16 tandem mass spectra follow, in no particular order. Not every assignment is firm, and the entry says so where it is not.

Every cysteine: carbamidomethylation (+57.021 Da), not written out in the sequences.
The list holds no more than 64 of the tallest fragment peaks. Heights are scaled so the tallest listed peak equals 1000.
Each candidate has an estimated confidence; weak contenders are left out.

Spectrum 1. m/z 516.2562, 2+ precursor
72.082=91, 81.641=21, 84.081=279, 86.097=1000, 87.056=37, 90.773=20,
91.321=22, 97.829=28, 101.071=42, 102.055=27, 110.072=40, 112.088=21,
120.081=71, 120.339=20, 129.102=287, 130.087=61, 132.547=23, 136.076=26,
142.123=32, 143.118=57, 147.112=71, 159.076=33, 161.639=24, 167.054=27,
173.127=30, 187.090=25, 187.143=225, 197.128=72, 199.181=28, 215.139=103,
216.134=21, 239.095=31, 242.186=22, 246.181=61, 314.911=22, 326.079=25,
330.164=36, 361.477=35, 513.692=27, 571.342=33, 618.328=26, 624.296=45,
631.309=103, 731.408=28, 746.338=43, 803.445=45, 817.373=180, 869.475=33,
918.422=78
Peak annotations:
84.081,imm. K-NH3
86.097,imm. L/I
120.081,imm. F
129.102,y1-H2O
130.087,y1-NH3
136.076,imm. Y
147.112,y1
187.143,a2
197.128,b2-H2O
215.139,b2
216.134,y2-H2O
631.309,y5
746.338,y6
817.373,y7
918.422,y8
Best candidate: LTADYSFSK, probability 0.99
PTMs: none
Precursor mass error: +0.7 ppm
Order not shown by the fragments: Y5-S8

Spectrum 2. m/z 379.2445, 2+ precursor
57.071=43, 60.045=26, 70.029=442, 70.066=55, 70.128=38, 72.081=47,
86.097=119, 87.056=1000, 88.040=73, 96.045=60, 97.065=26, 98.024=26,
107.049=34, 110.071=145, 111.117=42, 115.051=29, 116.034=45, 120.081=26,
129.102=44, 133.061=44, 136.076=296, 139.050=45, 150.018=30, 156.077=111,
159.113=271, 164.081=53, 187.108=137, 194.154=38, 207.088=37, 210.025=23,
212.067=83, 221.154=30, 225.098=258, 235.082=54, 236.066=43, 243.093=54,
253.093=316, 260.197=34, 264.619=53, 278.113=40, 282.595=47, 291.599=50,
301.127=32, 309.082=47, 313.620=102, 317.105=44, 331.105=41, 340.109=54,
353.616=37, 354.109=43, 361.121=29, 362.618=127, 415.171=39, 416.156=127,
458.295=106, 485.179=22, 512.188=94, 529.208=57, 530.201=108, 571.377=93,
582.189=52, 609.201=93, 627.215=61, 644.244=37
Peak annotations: nothing assigned
Best candidate: unidentified

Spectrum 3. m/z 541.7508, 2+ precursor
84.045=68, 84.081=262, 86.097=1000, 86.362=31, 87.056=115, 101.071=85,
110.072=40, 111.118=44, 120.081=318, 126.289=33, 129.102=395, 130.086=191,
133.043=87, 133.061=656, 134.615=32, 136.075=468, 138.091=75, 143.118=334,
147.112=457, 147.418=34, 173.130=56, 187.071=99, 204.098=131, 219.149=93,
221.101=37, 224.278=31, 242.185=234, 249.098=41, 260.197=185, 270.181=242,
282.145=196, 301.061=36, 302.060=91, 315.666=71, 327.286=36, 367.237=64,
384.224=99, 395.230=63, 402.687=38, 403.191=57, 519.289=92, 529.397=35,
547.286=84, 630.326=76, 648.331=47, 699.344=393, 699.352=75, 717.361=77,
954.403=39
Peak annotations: nothing assigned
Best candidate: no peptide assigned

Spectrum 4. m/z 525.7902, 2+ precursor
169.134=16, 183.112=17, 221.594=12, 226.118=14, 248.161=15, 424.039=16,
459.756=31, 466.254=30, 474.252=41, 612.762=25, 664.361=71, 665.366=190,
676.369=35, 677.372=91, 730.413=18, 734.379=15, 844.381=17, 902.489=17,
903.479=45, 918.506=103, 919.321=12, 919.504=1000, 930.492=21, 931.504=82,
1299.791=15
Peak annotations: nothing assigned
Best candidate: not identified

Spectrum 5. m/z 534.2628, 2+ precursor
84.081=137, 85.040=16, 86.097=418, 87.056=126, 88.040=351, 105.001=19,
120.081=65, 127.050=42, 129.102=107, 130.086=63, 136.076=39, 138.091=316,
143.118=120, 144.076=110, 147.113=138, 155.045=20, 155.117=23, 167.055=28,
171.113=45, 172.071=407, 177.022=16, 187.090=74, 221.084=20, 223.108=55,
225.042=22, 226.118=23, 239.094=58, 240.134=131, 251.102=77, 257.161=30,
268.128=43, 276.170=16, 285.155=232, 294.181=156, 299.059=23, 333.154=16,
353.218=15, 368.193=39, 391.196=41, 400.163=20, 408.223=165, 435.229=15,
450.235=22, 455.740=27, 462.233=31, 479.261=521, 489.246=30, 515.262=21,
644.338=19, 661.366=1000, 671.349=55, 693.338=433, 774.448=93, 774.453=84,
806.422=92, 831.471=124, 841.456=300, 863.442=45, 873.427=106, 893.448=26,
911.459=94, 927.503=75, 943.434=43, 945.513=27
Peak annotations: nothing assigned
Best candidate: unidentified

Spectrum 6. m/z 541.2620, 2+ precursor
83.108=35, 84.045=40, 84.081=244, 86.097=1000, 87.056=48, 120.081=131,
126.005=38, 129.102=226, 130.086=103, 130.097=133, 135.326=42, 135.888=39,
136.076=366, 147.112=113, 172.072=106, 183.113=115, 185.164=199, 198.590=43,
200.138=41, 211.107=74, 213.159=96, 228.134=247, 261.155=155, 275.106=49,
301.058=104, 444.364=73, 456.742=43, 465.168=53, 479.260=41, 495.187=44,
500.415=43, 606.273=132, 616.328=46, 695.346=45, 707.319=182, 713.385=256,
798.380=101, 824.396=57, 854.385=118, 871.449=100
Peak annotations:
84.045,imm. E-H2O
84.081,imm. K-NH3
86.097,imm. L/I
87.056,imm. N
120.081,imm. F
129.102,y1-H2O
130.086,y1-NH3
147.112,y1
200.138,a2
211.107,b2-NH3
228.134,b2
261.155,y2
606.273,y5
707.319,y6
854.385,y7
Best candidate: LNFTTEDNK, probability 0.95
PTMs: none
Precursor mass error: +0.6 ppm
Order not shown by the fragments: L1-N2, T5-D7

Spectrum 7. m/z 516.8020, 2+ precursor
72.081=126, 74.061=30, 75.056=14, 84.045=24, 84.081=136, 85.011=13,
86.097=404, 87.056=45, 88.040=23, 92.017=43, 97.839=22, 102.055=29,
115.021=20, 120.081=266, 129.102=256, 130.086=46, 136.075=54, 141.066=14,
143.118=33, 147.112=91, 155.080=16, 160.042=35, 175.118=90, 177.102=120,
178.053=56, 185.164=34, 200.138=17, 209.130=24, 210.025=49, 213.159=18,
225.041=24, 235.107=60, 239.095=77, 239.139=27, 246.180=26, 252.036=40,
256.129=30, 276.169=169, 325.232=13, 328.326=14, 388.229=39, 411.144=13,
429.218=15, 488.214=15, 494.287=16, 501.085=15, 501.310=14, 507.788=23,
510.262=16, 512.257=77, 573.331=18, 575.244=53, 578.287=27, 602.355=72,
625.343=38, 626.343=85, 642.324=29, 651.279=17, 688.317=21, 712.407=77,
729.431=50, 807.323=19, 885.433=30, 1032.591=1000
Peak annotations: nothing assigned
Best candidate: none found

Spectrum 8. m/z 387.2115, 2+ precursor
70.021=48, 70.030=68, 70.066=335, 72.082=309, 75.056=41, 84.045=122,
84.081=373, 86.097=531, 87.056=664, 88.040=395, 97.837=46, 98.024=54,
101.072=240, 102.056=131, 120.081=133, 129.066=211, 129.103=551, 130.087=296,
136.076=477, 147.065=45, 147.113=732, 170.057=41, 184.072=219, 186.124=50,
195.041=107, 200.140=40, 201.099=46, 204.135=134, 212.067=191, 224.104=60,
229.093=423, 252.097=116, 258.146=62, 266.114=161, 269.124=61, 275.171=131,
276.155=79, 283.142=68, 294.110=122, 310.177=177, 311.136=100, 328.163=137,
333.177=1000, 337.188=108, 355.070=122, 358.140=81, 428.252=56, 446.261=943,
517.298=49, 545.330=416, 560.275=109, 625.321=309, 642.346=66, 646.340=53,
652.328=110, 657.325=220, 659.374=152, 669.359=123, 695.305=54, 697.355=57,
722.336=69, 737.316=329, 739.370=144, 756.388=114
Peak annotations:
72.082,imm. V
84.045,imm. E-H2O
84.081,imm. K-NH3
86.097,imm. L/I
87.056,a1
102.056,imm. E
129.103,y1-H2O
130.087,y1-NH3
147.113,y1
201.099,a2
212.067,b2-NH3
229.093,b2
258.146,y2-H2O
276.155,y2
311.136,b3-NH3
328.163,b3
333.177,y3
428.252,y4-H2O
446.261,y4
545.330,y5
642.346,y6-NH3
659.374,y6
Best candidate: NNVLGEK, probability 0.98
PTMs: none
Precursor mass error: +0.7 ppm
Order not shown by the fragments: none

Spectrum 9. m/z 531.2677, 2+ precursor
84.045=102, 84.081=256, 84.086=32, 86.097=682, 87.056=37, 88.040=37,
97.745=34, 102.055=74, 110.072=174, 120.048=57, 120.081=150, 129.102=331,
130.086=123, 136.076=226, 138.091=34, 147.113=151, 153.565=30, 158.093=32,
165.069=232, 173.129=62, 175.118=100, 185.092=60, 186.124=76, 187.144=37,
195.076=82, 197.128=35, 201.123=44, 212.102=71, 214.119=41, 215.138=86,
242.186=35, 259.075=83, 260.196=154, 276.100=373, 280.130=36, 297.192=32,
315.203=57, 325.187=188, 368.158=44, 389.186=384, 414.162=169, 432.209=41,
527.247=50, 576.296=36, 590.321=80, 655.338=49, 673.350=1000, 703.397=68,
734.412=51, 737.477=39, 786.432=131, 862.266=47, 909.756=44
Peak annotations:
84.045,imm. Q-NH3
84.081,imm. K-NH3
86.097,imm. L/I
88.040,imm. D
120.048,a1
129.102,y1-H2O
130.086,y1-NH3
147.113,y1
212.102,b2-CH4SO
242.186,y2-H2O
259.075,b2-NH3
260.196,y2
276.100,b2
325.187,b3-CH4SO
389.186,b3
414.162,internal PGGSD
527.247,internal PGGSDL
576.296,y6
655.338,y7-H2O
673.350,y7
786.432,y8
Best candidate: M(+15.99)QLPGGSDLK, probability 0.85
PTMs: oxidation on M1
Precursor mass error: -1.4 ppm
Order not shown by the fragments: M1-Q2, G5-D8

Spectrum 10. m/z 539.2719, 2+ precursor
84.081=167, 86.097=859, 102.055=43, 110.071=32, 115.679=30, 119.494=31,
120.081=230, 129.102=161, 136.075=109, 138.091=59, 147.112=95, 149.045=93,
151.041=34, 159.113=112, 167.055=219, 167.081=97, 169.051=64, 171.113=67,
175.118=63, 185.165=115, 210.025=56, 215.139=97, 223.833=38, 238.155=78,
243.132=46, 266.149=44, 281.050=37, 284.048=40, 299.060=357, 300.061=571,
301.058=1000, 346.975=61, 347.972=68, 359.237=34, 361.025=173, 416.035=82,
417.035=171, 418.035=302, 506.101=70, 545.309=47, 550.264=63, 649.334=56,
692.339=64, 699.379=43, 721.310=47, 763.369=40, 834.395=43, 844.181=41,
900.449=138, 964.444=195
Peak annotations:
86.097,imm. L/I
171.113,b2
175.118,y1
359.237,y3
692.339,y6
763.369,y7
900.449,y10-CH4SO
964.444,y10
Best candidate: IGGSAM(+15.99)DAIAR, probability 0.90
PTMs: oxidation on M6
Precursor mass error: +0.7 ppm
Order not shown by the fragments: G3-S4, M6-A8, I9-A10

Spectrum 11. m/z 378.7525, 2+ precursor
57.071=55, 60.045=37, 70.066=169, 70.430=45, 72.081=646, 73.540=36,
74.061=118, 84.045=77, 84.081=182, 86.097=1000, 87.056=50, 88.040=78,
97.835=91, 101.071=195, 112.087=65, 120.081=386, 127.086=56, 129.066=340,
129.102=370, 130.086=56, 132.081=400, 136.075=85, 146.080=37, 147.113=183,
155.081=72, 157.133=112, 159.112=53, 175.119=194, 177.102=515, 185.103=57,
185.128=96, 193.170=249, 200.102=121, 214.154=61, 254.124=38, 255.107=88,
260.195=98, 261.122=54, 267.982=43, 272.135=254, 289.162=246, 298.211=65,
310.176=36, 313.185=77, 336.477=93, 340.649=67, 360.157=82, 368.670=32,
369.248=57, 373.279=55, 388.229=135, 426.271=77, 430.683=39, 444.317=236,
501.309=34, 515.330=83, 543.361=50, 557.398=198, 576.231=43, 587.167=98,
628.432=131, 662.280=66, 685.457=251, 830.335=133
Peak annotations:
84.081,imm. K-NH3
86.097,imm. L/I
101.071,a2
129.066,b2
129.102,y1-H2O
130.086,y1-NH3
147.113,y1
200.102,b3
260.195,y2
298.211,internal IAL
313.185,b4
369.248,internal AIAL
373.279,y3
444.317,y4
557.398,y5
628.432,y6
685.457,y7
Best candidate: AGAIALIK, probability 0.99
PTMs: none
Precursor mass error: -0.1 ppm
Order not shown by the fragments: none

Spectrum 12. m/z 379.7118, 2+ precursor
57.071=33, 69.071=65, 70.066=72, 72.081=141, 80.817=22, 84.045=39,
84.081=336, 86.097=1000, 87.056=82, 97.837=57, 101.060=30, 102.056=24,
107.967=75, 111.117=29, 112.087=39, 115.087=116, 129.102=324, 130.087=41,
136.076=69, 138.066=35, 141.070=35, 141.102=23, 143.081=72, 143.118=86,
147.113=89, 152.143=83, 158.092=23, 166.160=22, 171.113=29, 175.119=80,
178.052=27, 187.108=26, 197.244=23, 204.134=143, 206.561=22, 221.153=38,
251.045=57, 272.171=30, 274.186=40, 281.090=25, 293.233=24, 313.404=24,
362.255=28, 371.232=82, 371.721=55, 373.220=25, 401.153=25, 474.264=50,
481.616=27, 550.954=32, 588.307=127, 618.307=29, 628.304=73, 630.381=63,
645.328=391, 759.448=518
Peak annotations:
70.066,imm. P
86.097,imm. L/I
87.056,imm. N
112.087,imm. R-NH3
143.118,a2
158.092,y1-NH3
171.113,b2
175.119,y1
272.171,y2
373.220,y3
474.264,y4
588.307,y5
628.304,y6-NH3
645.328,y6
Best candidate: IGNTTPR, probability 0.95
PTMs: none
Precursor mass error: +1.0 ppm
Order not shown by the fragments: none

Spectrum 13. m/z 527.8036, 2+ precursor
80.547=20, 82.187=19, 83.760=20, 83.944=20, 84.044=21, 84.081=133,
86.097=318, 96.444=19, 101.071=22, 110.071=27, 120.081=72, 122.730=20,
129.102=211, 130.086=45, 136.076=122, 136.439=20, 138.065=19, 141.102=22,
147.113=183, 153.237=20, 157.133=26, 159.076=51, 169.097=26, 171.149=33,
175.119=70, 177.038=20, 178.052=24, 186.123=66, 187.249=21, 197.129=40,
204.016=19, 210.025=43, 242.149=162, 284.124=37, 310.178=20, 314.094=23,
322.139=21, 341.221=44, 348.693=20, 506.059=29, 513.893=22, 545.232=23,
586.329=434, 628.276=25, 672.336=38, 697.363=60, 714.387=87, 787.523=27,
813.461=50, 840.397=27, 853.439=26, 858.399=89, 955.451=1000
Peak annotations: nothing assigned
Best candidate: no confident match

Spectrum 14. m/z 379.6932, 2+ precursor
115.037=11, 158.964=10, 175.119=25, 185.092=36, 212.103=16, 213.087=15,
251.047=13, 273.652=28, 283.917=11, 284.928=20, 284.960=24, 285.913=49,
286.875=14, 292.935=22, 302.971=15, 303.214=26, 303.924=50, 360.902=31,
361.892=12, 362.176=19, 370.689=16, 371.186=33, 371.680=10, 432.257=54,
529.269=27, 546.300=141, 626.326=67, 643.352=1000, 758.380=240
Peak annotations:
175.119,y1
185.092,a2
213.087,b2
273.652,y5++
370.689,prec-H2O++
529.269,y5-NH3
546.300,y5
626.326,y6-NH3
643.352,y6
758.380,prec
Best candidate: DPLGNSR, probability 0.30

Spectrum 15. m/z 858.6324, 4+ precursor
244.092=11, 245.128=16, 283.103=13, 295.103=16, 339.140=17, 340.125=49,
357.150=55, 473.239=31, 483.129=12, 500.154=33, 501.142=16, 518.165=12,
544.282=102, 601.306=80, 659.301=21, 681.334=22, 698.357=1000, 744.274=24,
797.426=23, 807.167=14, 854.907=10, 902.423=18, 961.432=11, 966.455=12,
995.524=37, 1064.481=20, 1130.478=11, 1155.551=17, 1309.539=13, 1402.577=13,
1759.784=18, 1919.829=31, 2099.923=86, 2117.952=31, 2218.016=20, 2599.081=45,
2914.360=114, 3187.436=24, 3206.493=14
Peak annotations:
244.092,b2
245.128,internal PF
283.103,b3-H2O
340.125,b4-H2O
473.239,internal PFLD
500.154,b5-H2O
501.142,b5-NH3
518.165,b5
544.282,y5
601.306,y6
659.301,internal PFLDAD
681.334,y7-NH3
698.357,y7
744.274,b7-H2O
797.426,y8
995.524,y10
1064.481,y20++
1130.478,b21-NH3++
1155.551,y11
1309.539,b24-NH3++
2914.360,y27
Best candidate: ENGGCPFLDADKDGVLDKDDDCPTVPGPASNR, probability 0.90
PTMs: only the fixed ones
Precursor mass error: -1.1 ppm
Order not shown by the fragments: E1-N2, G3-C5, P6-K12, D13-D21, P23-T24, P28-R32

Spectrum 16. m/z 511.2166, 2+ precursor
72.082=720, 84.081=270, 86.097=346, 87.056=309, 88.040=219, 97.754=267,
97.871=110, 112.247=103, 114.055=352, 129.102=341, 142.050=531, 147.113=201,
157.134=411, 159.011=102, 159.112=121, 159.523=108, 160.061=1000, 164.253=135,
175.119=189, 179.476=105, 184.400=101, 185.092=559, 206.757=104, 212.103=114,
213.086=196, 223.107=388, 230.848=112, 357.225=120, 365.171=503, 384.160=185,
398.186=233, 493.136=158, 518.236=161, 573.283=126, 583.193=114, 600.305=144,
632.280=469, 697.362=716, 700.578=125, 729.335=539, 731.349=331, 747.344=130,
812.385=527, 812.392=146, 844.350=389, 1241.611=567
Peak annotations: nothing assigned
Best candidate: no peptide assigned

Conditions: The specimen is from Flavobacterium johnsoniae. Cleaved with trypsin. The instrument in this experiment was Q Exactive Plus. Where isotope peaks gave a fragment's charge, it was converted to its singly charged m/z.